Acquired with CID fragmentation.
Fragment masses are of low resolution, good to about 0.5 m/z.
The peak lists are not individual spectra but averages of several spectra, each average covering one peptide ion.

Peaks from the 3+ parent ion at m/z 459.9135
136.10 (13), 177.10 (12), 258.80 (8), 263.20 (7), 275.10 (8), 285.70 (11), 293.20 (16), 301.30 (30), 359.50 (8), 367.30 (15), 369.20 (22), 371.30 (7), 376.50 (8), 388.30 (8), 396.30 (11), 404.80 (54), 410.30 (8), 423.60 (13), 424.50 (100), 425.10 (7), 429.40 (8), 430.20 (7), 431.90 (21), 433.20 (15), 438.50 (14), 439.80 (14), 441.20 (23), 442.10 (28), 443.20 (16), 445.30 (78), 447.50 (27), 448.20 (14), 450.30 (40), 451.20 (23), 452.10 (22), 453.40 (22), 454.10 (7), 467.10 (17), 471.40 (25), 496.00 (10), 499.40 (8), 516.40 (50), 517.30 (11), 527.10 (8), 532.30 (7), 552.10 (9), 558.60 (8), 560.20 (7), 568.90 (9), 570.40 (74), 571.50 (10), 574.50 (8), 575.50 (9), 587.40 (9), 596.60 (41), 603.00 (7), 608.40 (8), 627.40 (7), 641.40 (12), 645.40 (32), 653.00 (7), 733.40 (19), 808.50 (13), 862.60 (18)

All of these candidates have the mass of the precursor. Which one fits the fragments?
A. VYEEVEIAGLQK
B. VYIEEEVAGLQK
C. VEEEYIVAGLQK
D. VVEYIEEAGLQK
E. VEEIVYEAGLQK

Answer E: VEEIVYEAGLQK. How many b and y ions match? 9 for A, 9 for B, 7 for C, 8 for D and 14 for E.

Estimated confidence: high
Matched peaks: 136.10 Imm-Y; 258.80 y5++; 275.10 y2; 367.30 b6++; 371.30 y3-NH3; 388.30 y3; 404.80 y7++; 431.90 b7++; 445.30 y4; 453.40 b4-H2O; 471.40 b4; 496.00 b9++; 499.40 y5-NH3; 516.40 y5; 517.30 y5 isotope; 570.40 b5; 571.50 b5 isotope; 575.50 y10++; 627.40 y6-H2O; 645.40 y6; 733.40 b6; 808.50 y7; 862.60 b7